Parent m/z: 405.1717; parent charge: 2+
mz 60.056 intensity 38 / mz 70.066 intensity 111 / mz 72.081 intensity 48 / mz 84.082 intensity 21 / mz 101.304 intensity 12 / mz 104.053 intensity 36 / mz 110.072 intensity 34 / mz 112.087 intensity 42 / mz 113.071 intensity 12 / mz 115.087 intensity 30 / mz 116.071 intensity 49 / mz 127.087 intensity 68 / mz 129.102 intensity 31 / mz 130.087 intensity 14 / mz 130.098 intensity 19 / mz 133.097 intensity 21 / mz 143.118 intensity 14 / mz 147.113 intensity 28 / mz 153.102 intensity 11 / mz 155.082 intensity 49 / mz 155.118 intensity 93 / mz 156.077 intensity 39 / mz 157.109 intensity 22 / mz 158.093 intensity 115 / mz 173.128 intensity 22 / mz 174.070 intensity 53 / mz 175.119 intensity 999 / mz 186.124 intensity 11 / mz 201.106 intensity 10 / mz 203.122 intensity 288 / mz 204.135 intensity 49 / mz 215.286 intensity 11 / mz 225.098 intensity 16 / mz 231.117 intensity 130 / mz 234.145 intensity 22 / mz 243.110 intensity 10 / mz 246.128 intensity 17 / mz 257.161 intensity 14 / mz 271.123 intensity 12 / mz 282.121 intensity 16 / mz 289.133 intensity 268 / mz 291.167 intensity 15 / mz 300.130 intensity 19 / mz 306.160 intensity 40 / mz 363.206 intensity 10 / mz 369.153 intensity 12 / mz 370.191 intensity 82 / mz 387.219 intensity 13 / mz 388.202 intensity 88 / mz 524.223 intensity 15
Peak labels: 156.077 y1+; 243.110 y2+; 300.130 y3+; 524.223 y5+; 155.082 b2+; 225.098 y2-H2O+; 282.121 y3-H2O+; 127.087 a2+; 70.066 imm. P; 104.053 imm. M; 110.072 imm. H
Plausible peptides:
* GPMSHGSH: moderate, 70%
* anything else: very low, 30%

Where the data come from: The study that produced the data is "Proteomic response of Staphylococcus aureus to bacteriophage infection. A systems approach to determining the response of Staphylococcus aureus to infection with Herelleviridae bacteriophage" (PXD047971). Sample source (organism): Staphylococcus aureus. Sample conditions: strain: SA191REV (sequence type 239); material: cells; medium: LB. Proteolysis was carried out with trypsin. For these measurements the instrument was Q Exactive HF.